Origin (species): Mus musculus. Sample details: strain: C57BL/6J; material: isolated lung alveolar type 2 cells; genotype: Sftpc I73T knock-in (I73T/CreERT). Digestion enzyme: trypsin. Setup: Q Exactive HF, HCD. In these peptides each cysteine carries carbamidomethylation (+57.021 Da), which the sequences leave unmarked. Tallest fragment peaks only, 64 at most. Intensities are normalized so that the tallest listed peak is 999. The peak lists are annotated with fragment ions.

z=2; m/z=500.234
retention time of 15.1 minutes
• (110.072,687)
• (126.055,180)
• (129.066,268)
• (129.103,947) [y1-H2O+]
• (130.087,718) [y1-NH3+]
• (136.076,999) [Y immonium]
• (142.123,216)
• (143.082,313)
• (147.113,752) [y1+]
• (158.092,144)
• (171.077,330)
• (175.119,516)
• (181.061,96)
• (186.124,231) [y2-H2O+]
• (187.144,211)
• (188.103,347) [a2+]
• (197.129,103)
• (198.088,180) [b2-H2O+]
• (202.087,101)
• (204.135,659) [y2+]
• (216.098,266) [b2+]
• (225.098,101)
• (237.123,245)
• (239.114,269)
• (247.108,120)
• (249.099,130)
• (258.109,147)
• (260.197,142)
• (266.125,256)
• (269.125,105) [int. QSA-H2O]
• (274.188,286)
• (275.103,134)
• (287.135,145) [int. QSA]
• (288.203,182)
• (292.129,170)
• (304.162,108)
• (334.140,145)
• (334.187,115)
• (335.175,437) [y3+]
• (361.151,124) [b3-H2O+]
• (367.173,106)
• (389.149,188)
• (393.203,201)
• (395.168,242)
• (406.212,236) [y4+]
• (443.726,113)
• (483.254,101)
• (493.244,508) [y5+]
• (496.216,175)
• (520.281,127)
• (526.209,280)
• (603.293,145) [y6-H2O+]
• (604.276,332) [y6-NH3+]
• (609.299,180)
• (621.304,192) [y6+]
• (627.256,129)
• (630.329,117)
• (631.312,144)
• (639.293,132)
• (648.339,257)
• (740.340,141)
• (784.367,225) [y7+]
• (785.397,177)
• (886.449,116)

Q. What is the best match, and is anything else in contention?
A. NTYQSAMGK
Posterior probability: 0.99
Not ruled out: none